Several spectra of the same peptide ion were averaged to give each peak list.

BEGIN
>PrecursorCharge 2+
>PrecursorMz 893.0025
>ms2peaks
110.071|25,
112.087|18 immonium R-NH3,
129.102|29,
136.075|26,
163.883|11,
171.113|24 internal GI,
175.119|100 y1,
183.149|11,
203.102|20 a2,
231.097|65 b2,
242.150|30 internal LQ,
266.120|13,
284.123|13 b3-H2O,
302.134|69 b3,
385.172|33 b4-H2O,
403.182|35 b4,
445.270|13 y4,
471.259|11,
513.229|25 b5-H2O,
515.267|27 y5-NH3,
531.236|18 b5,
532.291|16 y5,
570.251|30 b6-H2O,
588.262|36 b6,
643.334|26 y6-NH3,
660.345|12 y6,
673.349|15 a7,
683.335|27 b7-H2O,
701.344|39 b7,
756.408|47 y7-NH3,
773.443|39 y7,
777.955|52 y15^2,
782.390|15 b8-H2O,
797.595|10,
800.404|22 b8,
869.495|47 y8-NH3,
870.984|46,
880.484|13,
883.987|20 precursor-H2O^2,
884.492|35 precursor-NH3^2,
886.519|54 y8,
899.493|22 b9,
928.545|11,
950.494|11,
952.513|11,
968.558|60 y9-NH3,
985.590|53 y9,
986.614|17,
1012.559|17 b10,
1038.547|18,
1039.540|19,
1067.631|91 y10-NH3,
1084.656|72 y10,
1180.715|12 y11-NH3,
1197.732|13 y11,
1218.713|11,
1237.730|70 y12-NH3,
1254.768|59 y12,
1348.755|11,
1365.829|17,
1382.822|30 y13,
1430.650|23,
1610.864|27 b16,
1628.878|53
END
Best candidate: TEATQGIVVILQSGGRR (very strong)
Molecular formula: C75H133N25O25
Calculated monoisotopic mass: 1783.9904 Da
Protein: Chemotaxis protein CheA (cheA, P07363)
Species: Escherichia coli
Residues whose order the peaks leave open: T1-E2, G14-R16

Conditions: Sampled organism(s): Escherichia coli. Fragmentation: HCD.